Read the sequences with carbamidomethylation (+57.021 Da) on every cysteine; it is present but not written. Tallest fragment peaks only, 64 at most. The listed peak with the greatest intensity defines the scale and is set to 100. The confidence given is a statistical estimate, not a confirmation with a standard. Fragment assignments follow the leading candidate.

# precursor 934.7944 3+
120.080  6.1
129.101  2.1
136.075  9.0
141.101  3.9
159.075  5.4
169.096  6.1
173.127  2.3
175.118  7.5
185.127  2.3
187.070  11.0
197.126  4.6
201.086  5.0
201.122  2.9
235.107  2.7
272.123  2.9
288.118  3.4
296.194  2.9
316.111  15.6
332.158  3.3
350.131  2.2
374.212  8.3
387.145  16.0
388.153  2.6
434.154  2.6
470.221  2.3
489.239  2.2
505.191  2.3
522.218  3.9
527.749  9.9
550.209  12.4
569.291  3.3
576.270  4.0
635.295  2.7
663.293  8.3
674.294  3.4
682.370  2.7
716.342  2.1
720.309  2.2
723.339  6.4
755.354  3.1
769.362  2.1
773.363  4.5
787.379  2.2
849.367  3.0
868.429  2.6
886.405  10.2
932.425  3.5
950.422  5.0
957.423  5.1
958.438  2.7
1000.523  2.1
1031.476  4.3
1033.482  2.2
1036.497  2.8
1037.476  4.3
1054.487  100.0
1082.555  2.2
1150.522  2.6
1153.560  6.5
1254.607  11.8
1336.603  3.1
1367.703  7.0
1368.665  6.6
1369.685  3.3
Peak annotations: 175.118 -> y1 | 374.212 -> y3 | 489.239 -> y4 | 576.270 -> y5 | 723.339 -> y6 | 886.405 -> y7 | 957.423 -> y8 | 1054.487 -> y9 | 527.749 -> y9++ | 1153.560 -> y10 | 1254.607 -> y11 | 1367.703 -> y12 | 187.070 -> b2 | 316.111 -> b3 | 387.145 -> b4 | 550.209 -> b5 | 663.293 -> b6 | 720.309 -> b7 | 849.367 -> b8 | 950.422 -> b9 | 1150.522 -> b11 | 1336.603 -> b13 | 470.221 -> y8-H2O++ | 1036.497 -> y9-H2O | 1037.476 -> y9-NH3 | 868.429 -> y16-H2O++ | 1031.476 -> b10-H2O | 159.075 -> a2 | 288.118 -> a3 | 522.218 -> a5 | 141.101 -> internal PA-CO | 169.096 -> internal PA | 173.127 -> internal TV-CO | 197.126 -> internal VP | 201.086 -> internal AE | 201.122 -> internal TV | 235.107 -> internal AY | 272.123 -> internal AEA | 332.158 -> internal PAY | 350.131 -> internal FSD | 120.080 -> imm F | 136.075 -> imm Y
Suggested sequence: DAEAYLGETVTDAVITVPAYFSDAQR
Chance of being right: 90%
Modified residues: none
Calculated mass: 2801.3396 Da
Precursor error: +7.8 ppm
Share of listed intensity explained: 84%
Bond coverage: 21 of 25
Observed mass: 2801.361 Da

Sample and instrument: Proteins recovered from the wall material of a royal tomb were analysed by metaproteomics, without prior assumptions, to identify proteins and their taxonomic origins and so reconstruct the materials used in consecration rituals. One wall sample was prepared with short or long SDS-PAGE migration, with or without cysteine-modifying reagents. Conditions of this sample: material: tomb wall material. The digest was prepared with trypsin. Instrument: Orbitrap Exploris 480.